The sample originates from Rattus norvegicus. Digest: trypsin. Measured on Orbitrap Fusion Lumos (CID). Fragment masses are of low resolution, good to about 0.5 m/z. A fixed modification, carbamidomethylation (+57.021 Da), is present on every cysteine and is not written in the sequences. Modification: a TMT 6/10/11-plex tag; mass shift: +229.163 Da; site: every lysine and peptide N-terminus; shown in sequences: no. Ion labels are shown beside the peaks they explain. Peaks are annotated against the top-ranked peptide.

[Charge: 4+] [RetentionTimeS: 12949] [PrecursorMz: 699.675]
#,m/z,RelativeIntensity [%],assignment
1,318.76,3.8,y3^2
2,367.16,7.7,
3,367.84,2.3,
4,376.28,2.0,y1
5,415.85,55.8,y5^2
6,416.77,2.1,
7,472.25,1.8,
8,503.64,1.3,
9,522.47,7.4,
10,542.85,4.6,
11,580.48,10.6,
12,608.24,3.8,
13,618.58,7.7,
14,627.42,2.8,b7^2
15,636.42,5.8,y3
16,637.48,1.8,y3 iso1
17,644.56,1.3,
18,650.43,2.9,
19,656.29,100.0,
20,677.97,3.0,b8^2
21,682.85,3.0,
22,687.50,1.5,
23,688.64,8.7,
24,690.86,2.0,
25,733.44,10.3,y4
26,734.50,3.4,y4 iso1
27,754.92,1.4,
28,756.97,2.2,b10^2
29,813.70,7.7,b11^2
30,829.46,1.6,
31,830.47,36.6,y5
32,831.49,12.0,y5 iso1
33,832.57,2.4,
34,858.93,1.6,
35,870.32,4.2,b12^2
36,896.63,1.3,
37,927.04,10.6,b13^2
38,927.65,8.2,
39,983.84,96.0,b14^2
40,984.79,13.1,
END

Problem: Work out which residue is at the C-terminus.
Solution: K, that is, lysine.

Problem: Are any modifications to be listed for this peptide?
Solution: Nope.

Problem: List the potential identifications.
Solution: DLDIKPITTGIINLPPPYK (prob. 0.99)